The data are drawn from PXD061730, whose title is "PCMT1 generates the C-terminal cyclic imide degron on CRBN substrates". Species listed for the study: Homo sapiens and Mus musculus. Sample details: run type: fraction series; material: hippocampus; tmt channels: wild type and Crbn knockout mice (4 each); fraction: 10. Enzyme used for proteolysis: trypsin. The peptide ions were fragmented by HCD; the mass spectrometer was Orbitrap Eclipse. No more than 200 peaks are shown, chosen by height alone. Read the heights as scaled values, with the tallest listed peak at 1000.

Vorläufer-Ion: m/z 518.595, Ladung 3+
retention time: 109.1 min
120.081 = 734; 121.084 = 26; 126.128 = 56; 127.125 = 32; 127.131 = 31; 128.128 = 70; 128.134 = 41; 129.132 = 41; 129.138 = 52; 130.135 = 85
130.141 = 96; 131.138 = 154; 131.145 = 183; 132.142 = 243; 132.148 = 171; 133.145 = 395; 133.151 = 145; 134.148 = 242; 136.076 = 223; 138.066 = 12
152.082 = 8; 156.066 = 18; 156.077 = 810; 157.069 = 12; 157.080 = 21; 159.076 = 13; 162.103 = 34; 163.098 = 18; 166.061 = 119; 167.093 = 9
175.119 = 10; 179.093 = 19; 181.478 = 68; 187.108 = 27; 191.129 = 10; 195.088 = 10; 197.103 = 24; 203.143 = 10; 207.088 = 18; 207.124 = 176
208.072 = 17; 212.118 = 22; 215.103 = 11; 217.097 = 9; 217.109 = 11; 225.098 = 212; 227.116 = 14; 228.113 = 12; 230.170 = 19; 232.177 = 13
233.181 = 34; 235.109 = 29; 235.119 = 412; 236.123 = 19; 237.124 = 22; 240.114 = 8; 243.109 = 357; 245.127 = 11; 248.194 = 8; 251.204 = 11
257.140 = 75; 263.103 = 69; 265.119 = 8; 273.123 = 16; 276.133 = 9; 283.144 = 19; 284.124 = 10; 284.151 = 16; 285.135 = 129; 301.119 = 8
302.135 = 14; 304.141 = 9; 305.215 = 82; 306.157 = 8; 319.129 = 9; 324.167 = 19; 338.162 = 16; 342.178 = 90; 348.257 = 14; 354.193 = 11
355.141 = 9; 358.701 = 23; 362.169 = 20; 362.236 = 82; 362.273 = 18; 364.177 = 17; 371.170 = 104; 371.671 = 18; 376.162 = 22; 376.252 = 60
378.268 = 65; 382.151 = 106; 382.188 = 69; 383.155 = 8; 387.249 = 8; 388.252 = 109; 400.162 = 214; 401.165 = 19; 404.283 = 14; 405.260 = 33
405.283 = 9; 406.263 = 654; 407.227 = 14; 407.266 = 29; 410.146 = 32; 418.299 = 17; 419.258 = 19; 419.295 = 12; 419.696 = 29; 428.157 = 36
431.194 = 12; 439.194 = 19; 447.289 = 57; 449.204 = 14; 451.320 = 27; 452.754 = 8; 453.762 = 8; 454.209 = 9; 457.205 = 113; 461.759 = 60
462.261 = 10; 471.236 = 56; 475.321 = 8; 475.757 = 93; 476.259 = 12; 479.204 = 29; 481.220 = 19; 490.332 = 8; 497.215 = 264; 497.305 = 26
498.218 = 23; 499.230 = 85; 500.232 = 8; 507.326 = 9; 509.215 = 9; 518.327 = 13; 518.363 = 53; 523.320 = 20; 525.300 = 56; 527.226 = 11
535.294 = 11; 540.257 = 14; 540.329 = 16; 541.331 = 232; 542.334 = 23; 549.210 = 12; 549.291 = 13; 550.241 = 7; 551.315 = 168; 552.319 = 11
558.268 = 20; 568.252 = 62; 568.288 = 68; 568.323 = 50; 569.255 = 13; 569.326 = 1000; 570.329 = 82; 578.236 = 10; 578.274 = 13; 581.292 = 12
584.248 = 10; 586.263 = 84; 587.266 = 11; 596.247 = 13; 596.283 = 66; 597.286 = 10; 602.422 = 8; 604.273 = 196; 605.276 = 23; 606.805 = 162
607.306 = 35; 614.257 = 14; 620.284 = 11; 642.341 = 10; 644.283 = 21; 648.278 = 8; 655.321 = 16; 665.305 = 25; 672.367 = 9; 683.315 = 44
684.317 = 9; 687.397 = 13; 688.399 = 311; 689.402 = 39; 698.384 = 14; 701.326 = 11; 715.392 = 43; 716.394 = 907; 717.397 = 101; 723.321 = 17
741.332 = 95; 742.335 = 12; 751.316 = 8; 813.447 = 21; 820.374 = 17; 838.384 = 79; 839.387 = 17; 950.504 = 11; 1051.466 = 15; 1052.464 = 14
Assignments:
| m/z | ion |
|---|---|
| 156.077 | y1 |
| 243.109 | y2 |
| 342.178 | y3 |
| 457.205 | y4 |
| 604.273 | y5 |
| 741.332 | y6 |
| 371.170 | y6^2 |
| 838.384 | y7 |
| 419.696 | y7^2 |
| 406.263 | b1 |
| 569.326 | b2 |
| 716.394 | b3 |
| 813.447 | b4 |
| 950.504 | b5 |
| 475.757 | b5^2 |
| 549.291 | b6^2 |
| 606.805 | b7^2 |
| 138.066 | y1-H2O |
| 225.098 | y2-H2O |
| 324.167 | y3-H2O |
| 439.194 | y4-H2O |
| 586.263 | y5-H2O |
| 723.321 | y6-H2O |
| 362.169 | y6-H2O^2 |
| 820.374 | y7-H2O |
| 551.315 | b2-H2O |
| 698.384 | b3-H2O |
| 378.268 | a1 |
| 541.331 | a2 |
| 688.399 | a3 |
| 187.108 | int VS |
| 207.124 | int PH-CO |
| 215.103 | int DV |
| 235.109 | int FD-CO |
| 235.119 | int PH |
| 245.127 | int FP |
| 257.140 | int HF-CO |
| 263.103 | int FD |
| 284.124 | int DVS-H2O |
| 285.135 | int HF |
| 302.135 | int DVS |
| 382.188 | int FPH |
| 400.162 | int HFD |
| 449.204 | int FDVS |
| 497.215 | int PHFD |
| 499.230 | int HFDV |
| 596.283 | int PHFDV |
| 683.315 | int PHFDVS |
| 120.081 | F immonium |
| 136.076 | Y immonium |
| 305.215 | cleaved tag |
| 126.128 | reporter ion |
| 127.125 | reporter ion |
| 127.131 | reporter ion |
| 128.128 | reporter ion |
| 128.134 | reporter ion |
| 129.132 | reporter ion |
| 129.138 | reporter ion |
| 130.135 | reporter ion |
| 130.141 | reporter ion |
| 131.138 | reporter ion |
| 131.145 | reporter ion |
| 132.142 | reporter ion |
| 132.148 | reporter ion |
| 133.145 | reporter ion |
| 133.151 | reporter ion |
| 134.148 | reporter ion |
| 121.084 | F immonium iso1 |
| 157.080 | y1 iso1 |
| 236.123 | int PH iso1 |
| 371.671 | y6^2 iso1 |
| 401.165 | int HFD iso1 |
| 407.266 | b1 iso1 |
| 476.259 | b5^2 iso1 |
| 498.218 | int PHFD iso1 |
| 500.232 | int HFDV iso1 |
| 542.334 | a2 iso1 |
| 552.319 | b2-H2O iso1 |
| 570.329 | b2 iso1 |
| 587.266 | y5-H2O iso1 |
| 597.286 | int PHFDV iso1 |
| 605.276 | y5 iso1 |
| 607.306 | b7^2 iso1 |
| 684.317 | int PHFDVS iso1 |
| 689.402 | a3 iso1 |
| 717.397 | b3 iso1 |
| 742.335 | y6 iso1 |
| 839.387 | y7 iso1 |
Assignment: [TMTpro]-TYFPHFDVSH, almost certain, 99%
Mods: a TMTpro tag on the N-terminus
Chemical formula: C68[13C]7H101N15[15N]2O19
Calculated mass: 1552.7635 Da
Share of listed intensity explained: 82%
Cleavages seen: 9 of 9
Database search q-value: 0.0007
Residues whose order the peaks leave open: none